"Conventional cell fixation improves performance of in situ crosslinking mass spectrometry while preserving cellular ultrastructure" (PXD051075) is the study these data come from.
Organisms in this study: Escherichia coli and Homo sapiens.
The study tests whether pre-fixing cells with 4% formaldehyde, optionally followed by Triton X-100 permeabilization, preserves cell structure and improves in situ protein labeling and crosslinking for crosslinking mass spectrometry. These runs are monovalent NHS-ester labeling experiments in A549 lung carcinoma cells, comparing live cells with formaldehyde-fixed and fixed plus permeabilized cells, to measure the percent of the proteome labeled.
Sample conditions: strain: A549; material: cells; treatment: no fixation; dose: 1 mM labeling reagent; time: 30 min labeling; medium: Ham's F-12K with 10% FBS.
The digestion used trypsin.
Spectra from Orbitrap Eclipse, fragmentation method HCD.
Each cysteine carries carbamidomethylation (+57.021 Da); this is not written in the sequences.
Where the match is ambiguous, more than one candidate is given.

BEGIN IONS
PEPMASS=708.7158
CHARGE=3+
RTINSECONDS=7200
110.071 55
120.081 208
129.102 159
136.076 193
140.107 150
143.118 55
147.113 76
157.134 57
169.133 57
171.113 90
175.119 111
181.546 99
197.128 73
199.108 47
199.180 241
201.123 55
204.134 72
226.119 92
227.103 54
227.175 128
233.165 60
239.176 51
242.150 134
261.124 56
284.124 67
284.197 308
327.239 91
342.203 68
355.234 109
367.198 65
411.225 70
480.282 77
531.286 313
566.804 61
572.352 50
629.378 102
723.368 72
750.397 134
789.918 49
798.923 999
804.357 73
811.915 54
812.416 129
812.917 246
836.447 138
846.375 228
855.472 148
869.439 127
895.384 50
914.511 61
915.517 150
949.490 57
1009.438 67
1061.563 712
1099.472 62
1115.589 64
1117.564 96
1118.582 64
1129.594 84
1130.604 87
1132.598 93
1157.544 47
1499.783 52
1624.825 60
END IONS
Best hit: LLDSVPPTAISHFK(prop)QSAEK [unlikely, 35%]
Fragment assignments:
110.071	immonium H
120.081	immonium F
129.102	y(1)-H2O
147.113	y(1)
199.180	a(2)
227.175	b(2)
342.203	b(3)
367.198	internal PPTA
411.225	b(4)-H2O
480.282	internal PPTAI
750.397	y(13)^2+
789.918	y(14)-H2O^2+
798.923	y(14)^2+
949.490	y(17)^2+
1117.564	y(9)
1499.783	y(13)